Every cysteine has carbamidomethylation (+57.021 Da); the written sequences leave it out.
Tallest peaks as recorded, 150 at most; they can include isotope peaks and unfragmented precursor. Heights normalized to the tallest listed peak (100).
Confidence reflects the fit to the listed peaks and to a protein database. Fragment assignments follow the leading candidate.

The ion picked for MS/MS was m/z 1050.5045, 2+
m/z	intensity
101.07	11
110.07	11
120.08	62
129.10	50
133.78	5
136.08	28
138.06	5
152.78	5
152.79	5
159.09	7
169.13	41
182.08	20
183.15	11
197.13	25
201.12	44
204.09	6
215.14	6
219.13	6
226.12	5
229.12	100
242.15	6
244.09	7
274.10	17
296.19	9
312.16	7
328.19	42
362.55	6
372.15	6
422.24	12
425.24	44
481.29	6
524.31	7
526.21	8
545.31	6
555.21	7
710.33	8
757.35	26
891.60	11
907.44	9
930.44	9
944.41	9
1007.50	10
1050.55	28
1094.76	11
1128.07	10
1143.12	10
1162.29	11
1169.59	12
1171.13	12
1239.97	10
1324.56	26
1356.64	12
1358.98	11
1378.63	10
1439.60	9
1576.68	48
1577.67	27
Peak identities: y1 182.08, y5 526.21, y14 1576.68, b2 229.12, b3 328.19, b4 425.24, b5 524.31, a2 201.12, int. VP-CO 169.13, int. VP 197.13, int. GDA 244.09, int. TGD 274.10, int. VPV 296.19, int. PPNL 422.24, imm F 120.08, imm Y 136.08
First choice: DLVPVPPNLYGDFFTGDAY
Match confidence: high, 90%
Alternatives: n/a
PTMs: none; Elemental formula: C100H138N20O30; Monoisotopic mass: 2098.9888 Da; Precursor error: +2.7 ppm; Share of listed intensity explained: 53%; Bonds covered: 6 of 18; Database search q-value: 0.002; Observed mass: 2098.994 Da; Order not shown by the fragments: D1-L2, P6-F14, T15-A18

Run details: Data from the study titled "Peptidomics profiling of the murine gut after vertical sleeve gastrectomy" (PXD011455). Material from Mus musculus was analysed. Recorded for this sample: extract: 80% acetonitrile supernatant, HLB solid phase extraction, reduced and alkylated peptides. These are peptides measured without any protease digest. Spectra were acquired on Q Exactive.